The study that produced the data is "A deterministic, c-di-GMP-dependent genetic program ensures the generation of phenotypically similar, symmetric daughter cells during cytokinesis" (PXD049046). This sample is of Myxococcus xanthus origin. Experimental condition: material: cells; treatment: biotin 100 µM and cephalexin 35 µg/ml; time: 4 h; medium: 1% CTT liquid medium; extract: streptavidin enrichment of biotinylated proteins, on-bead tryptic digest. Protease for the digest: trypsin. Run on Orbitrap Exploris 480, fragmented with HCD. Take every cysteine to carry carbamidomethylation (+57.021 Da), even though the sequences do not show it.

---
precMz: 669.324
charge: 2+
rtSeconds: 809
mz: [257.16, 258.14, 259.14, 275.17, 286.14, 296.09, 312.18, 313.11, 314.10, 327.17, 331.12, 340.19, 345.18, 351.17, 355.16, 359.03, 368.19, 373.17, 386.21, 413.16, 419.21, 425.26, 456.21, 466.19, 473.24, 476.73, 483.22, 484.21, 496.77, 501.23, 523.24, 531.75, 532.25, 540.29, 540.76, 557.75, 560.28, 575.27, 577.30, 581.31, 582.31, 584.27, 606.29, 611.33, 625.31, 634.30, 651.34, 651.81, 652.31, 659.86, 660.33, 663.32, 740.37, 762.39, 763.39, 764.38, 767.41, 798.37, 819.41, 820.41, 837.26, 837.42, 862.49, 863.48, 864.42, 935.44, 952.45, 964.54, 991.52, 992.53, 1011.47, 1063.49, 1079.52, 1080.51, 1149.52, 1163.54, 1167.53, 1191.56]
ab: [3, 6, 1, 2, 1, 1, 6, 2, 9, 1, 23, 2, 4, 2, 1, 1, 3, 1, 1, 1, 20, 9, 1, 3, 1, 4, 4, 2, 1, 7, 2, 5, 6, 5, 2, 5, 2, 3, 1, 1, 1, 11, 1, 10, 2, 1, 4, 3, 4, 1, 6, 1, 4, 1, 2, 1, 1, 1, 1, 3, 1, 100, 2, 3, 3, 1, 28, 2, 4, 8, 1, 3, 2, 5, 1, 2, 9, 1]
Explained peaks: {"y2": 312.18, "y3": 425.26, "y4": 540.29, "y5": 611.33, "y6": 740.37, "y7": 837.42, "y7++": 419.21, "y8": 952.45, "y8++": 476.73, "y9": 1080.51, "y9++": 540.76, "y10": 1167.53, "y10++": 584.27, "b3": 258.14, "b4": 386.21, "b5": 501.23, "b8": 798.37, "b11": 1163.54, "y7-H2O": 819.41, "y7-NH3": 820.41, "y9-NH3": 1063.49, "y9-H2O++": 531.75, "y9-NH3++": 532.25, "y10-H2O": 1149.52, "y10-H2O++": 575.27, "b4-H2O": 368.19, "b5-H2O": 483.22, "b5-NH3": 484.21, "a5": 473.24, "parent-H2O++": 660.33, "SQD-H2O internal": 313.11, "SQD internal": 331.12, "DPEA internal": 413.16}
What it could be: {"GLSQDPEADLHR": "confident, 99%"}
Modifications: none | Formula: C55H88N18O21 | Monoisotopic mass: 1336.6371 Da | Bonds covered: 10 of 11 | Protein: DigR (digR, Q1A7N5) | Neutral mass: 1336.633 Da